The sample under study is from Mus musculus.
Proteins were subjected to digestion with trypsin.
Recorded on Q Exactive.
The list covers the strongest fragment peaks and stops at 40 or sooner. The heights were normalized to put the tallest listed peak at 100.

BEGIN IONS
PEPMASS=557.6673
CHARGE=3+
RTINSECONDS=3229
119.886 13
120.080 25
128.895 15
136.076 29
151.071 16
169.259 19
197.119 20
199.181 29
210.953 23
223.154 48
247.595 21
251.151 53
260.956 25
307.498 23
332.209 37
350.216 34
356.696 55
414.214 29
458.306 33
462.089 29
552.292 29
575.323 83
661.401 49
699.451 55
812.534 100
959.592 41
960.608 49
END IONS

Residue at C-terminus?
It is arginine (R).

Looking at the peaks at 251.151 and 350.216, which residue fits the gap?
The residue mass of valine (V) is 99.068, which matches the gap of 99.065.

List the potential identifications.
HLVPGAHFLLQALVR 99%

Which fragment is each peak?
458.31 is y_4; 699.45 is y_6; 812.53 is y_7; 959.59 is y_8; 661.40 is y_12++; 251.15 is b_2; 350.22 is b_3; 575.32 is b_6; 356.70 is b_7++; 332.21 is b_3-H2O; 223.15 is a_2; 120.08 is immonium F

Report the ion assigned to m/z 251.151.
That peak, m/z 251.151, is b_2: the first 2 residues (HL), charge 1+.